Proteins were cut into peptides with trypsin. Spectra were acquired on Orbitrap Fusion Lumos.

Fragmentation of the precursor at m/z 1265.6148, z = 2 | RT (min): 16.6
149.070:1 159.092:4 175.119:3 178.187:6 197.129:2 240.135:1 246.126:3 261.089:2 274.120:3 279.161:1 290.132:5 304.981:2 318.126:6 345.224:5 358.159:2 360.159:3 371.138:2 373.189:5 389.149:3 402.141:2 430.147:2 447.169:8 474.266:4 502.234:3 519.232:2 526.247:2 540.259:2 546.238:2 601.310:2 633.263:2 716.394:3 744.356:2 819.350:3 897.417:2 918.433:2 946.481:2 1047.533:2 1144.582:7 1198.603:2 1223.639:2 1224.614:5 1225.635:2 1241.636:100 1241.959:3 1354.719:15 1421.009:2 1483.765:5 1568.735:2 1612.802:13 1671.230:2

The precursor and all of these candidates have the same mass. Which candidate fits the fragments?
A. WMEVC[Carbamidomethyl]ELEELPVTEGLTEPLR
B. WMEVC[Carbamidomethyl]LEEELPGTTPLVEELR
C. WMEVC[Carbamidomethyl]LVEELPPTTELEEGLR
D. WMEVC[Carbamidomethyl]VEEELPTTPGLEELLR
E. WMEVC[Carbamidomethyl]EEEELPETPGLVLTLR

Candidate C, WMEVC[Carbamidomethyl]LVEELPPTTELEEGLR. How many b and y ions match? 4 for A, 5 for B, 15 for C, 4 for D and 4 for E.

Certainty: 0.99
What each peak is: {"y1 +R": 175.119, "y3 +GL": 345.224, "y4 +E": 474.266, "y6 +LE": 716.394, "y8 +TE": 946.481, "y9 +T": 1047.533, "y10 +P": 1144.582, "y11 +P": 1241.636, "y12 +L": 1354.719, "y13 +E": 1483.765, "y14 +E": 1612.802, "b2 +WM": 318.126, "b3 +E": 447.169, "b4 +V": 546.238, "b6 +C[Carbamidomethyl]L": 819.350, "y11-NH3": 1224.614, "a2": 290.132, "internal-C[Carbamidomethyl]L-CO": 246.126, "internal-ME": 261.089, "internal-C[Carbamidomethyl]L": 274.120, "internal-VEE": 358.159, "internal-MEV": 360.159, "internal-EVC[Carbamidomethyl]-H2O": 371.138, "internal-VC[Carbamidomethyl]L": 373.189, "internal-EVC[Carbamidomethyl]": 389.149, "internal-EVC[Carbamidomethyl]L": 502.234, "internal-PPTTE": 526.247, "imm W": 159.092}